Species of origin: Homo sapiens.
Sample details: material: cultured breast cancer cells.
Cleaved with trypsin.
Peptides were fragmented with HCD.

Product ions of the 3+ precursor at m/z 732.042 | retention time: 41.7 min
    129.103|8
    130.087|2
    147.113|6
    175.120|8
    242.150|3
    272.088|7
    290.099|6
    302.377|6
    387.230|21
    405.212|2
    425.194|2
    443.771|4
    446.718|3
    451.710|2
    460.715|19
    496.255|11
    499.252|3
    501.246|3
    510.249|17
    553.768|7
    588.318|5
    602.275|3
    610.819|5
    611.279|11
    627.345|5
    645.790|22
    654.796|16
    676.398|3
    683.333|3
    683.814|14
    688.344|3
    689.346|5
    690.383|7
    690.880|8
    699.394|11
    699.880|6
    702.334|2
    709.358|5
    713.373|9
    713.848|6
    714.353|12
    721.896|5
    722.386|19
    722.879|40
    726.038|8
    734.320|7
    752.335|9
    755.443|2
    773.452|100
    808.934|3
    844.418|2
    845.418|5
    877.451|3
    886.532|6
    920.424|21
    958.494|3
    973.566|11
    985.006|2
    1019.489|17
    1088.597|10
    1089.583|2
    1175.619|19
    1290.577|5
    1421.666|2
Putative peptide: AGPSQHSSPAVSDSLPSNSLKK
Probability: 99%
Close rivals: none in contention
Modified residues: none
Matched intensity: 67%
Protein match: Dual specificity mitogen-activated protein kinase kinase 5 (MAP2K5, Q13163)
Protein positions: 126-147
Species: Homo sapiens
Assigned peaks: {"773.452": "y7", "645.790": "b14-H2O++", "920.424": "b10", "387.230": "y7++", "1175.619": "y11", "460.715": "b10++", "510.249": "b11++", "1019.489": "b11", "654.796": "b14++", "611.279": "b13++", "973.566": "y9", "1088.597": "y10", "752.335": "b8", "129.103": "y1-H2O", "726.038": "prec-H2O+++", "734.320": "b8-H2O", "272.088": "SDS-H2O internal", "553.768": "b12++", "886.532": "y8", "290.099": "SDS internal", "147.113": "y1", "1290.577": "b14-H2O", "588.318": "y11++", "721.896": "y14++", "627.345": "PSNSLK internal", "443.771": "y8++", "499.252": "PSNSL internal", "676.398": "y6", "501.246": "b11-H2O++", "602.275": "b13-H2O++", "877.451": "y17++", "808.934": "y16++", "451.710": "b10-H2O++", "985.006": "y19++", "130.087": "y1-NH3", "1421.666": "b15", "702.334": "b15-H2O++", "755.443": "y7-H2O", "425.194": "b9++"}